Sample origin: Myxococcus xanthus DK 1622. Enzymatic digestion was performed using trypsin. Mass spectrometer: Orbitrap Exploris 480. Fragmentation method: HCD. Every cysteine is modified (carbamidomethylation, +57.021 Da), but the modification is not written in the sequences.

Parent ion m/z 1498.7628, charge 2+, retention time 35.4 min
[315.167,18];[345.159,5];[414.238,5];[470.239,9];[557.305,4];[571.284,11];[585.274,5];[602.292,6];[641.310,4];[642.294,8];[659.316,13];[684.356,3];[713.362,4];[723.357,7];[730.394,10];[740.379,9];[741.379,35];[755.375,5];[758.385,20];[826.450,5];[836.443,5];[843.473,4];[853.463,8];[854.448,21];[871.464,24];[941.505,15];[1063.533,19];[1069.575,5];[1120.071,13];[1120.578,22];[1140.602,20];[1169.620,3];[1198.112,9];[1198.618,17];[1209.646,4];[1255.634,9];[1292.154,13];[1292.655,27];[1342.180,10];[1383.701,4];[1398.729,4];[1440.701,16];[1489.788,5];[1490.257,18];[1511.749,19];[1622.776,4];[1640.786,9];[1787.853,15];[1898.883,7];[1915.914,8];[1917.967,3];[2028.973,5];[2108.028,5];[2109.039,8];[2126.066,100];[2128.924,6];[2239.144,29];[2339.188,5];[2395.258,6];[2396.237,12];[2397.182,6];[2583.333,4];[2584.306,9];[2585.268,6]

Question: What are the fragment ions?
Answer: {"470.24": "y4", "571.28": "y5 +T", "684.36": "y6 +L", "741.38": "y7 +G", "941.51": "y9 +SL", "1069.58": "y10 +Q", "1140.60": "y11 +A", "1255.63": "y12 +D", "1383.70": "y13 +Q", "1440.70": "y14 +G", "1511.75": "y15 +A", "1640.79": "y16 +E", "1787.85": "y17 +F", "1915.91": "y18 +Q", "2028.97": "y19 +L", "2126.07": "y20 +P", "1063.53": "y20²⁺", "2239.14": "y21 +L", "1120.07": "y21²⁺", "1169.62": "y22²⁺ +V", "2395.26": "y23 +G", "1198.11": "y23²⁺", "2583.33": "y25 +GM", "1292.15": "y25²⁺", "315.17": "b3 +SNL", "414.24": "b4 +V", "602.29": "b6 +GM", "659.32": "b7 +G", "758.39": "b8 +V", "871.46": "b9 +L", "1209.65": "b12 +PLQ", "2584.31": "b26", "1622.78": "y16-H2O", "1898.88": "y18-NH3", "2108.03": "y20-H2O", "2109.04": "y20-NH3", "585.27": "b6-NH3", "641.31": "b7-H2O", "642.29": "b7-NH3", "740.38": "b8-H2O", "853.46": "b9-H2O", "854.45": "b9-NH3", "730.39": "a8", "843.47": "a9", "1490.26": "parent-NH3²⁺", "345.16": "internal VGMG", "1120.58": "y21²⁺ isotope", "1198.62": "y23²⁺ isotope", "1292.66": "y25²⁺ isotope"}

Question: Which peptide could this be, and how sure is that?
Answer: SNLVGMGVLPLQFEAGQDAQSLGLTGHEK
Confidence in the match: 99%

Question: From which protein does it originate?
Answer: Aconitate hydratase (acnA, Q1DCK3), residues 821 to 849.

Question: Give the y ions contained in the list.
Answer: y4, y5, y6, y7, y9, y10, y11, y12, y13, y14, y15, y16, y17, y18, y19, y20, y21, y22, y23 and y25.

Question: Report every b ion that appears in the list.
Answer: b3, b4, b6, b7, b8, b9, b12 and b26.

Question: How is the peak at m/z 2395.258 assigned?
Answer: The peak at m/z 2395.258 belongs to y23, i.e. the last 23 residues (GVLPLQFEAGQDAQSLGLTGHEK), charge 1+.